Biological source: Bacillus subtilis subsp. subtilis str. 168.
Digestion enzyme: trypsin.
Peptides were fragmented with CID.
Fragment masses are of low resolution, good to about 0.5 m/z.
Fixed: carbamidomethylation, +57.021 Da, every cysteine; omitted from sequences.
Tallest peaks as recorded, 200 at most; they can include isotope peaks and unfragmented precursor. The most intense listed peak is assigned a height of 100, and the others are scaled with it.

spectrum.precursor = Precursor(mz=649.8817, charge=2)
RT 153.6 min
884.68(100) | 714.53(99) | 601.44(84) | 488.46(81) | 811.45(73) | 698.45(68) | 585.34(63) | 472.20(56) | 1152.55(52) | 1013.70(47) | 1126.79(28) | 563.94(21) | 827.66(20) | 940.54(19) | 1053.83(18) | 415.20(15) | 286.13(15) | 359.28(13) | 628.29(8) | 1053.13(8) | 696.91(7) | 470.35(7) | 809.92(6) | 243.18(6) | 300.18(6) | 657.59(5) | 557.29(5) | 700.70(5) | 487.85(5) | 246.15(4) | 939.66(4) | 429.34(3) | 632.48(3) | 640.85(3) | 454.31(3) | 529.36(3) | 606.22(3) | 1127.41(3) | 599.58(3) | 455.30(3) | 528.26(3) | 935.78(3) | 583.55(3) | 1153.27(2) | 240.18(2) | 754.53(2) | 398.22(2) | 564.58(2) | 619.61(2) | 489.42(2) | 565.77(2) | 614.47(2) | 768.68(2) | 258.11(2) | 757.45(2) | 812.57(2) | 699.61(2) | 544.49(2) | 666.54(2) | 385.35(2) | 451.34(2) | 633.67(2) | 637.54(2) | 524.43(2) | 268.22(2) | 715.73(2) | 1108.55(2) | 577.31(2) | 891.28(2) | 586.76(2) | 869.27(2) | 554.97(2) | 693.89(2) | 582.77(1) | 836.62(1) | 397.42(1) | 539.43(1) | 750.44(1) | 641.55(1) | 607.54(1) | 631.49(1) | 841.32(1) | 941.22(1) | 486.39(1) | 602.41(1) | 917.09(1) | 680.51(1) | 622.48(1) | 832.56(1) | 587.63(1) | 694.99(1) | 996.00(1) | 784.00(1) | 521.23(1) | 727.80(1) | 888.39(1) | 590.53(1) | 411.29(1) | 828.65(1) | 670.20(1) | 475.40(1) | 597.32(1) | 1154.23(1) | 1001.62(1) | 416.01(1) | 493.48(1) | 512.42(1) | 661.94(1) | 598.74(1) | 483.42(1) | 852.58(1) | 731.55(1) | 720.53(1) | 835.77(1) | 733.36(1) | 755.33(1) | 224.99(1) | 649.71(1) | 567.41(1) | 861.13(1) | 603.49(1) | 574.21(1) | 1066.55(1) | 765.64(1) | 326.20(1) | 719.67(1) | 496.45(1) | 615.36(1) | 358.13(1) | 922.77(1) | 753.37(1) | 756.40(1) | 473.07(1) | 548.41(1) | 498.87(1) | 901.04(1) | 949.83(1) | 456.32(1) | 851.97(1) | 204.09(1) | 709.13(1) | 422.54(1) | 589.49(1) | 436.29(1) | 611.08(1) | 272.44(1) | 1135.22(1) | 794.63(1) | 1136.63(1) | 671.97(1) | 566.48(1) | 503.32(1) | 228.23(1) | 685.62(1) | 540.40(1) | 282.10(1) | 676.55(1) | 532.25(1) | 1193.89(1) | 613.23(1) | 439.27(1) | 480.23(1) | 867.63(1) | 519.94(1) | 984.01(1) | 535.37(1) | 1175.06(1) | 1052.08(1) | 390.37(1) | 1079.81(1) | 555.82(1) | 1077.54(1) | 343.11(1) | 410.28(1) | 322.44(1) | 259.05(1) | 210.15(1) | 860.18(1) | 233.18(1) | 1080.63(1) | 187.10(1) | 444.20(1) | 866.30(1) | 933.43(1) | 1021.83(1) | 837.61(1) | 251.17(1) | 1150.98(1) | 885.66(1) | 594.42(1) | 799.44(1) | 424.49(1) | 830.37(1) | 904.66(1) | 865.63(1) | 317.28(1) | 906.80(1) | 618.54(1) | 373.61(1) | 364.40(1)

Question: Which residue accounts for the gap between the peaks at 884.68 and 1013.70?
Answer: The gap is 129.02, which matches glutamate (E), residue mass 129.04.

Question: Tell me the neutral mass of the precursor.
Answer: A neutral mass of 1297.749 Da follows from (m/z − 1.00728) × 2.

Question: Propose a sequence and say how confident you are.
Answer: (carb)-EIEGLIIEIVK - 90%

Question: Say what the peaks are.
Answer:
ion	m/z
y8	884.68
y6	714.53
y5	601.44
y4	488.46
b7	811.45
b6	698.45
b5	585.34
b4	472.20
y9	1013.70
y10	1126.79
y10^2	563.94
y7	827.66
b8	940.54
b9	1053.83
b3	415.20
b2	286.13
y3	359.28
y4-H2O	470.35
a5	557.29
y2	246.15
b4-H2O	454.31
b3-NH3	398.22
y4 13C	489.42
a2	258.11
b7 13C	812.57
b6 13C	699.61
y5 13C	602.41
y7 13C	828.65
b3 13C	416.01
b4 13C	473.07
y8 13C	885.66